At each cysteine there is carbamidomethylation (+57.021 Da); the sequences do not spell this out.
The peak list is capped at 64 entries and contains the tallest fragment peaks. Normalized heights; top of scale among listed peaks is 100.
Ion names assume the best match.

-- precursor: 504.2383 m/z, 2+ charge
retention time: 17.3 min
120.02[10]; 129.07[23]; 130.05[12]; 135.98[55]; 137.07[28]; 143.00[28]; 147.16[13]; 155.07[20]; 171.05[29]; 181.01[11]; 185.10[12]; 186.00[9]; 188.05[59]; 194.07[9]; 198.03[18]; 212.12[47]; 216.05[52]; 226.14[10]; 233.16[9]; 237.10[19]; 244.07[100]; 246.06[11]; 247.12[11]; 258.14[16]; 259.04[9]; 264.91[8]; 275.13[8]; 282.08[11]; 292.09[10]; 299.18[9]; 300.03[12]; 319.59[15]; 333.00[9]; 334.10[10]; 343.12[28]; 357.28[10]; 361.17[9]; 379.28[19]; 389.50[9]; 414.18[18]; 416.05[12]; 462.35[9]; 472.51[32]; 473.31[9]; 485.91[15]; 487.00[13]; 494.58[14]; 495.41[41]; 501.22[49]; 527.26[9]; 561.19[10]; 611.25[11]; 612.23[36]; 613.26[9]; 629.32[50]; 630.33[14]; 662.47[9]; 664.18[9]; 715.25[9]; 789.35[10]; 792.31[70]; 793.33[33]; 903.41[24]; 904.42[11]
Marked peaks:
  155.07 y1
  212.12 y2
  343.12 y3
  414.18 y4
  501.22 y5
  629.32 y6
  792.31 y7
  216.05 b2
  194.07 y2-H2O
  611.25 y6-H2O
  612.23 y6-NH3
  198.03 b2-H2O
  361.17 b3-H2O
  188.05 a2
  495.41 precursor-H2O++
  135.98 imm. Y
  613.26 y6-NH3 isotope
  630.33 y6 isotope
  793.33 y7 isotope
ID: NTYQSAMGK[Label:13C(6)15N(2)]
Estimated confidence: 0.99
PTMs: a heavy SILAC label on K9
Elemental formula: C35[13C]6H66N10[15N]2O15S
Error: -1.3 ppm
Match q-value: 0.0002
Protein match: DNA-directed RNA polymerase II subunit RPB2 (RPB2, P08518)
Species: Saccharomyces cerevisiae
Order taken from the database: N1-T2

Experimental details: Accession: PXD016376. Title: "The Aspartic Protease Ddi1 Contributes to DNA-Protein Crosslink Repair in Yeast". Organism of origin: Saccharomyces cerevisiae. The study asks whether the conserved aspartic protease Ddi1 helps repair DNA-protein crosslinks in budding yeast. Chromatin from yeast lacking WSS1 and DDI1, complemented with either wild-type DDI1 or the protease-dead ddi1-D220A and treated with hydroxyurea, was compared by SILAC proteomics. Sample conditions: material: chromatin fraction. Protein cleavage by trypsin. Fragmentation by HCD; spectra measured on Orbitrap Fusion. MS2 resolution: low (0.5 m/z tolerance).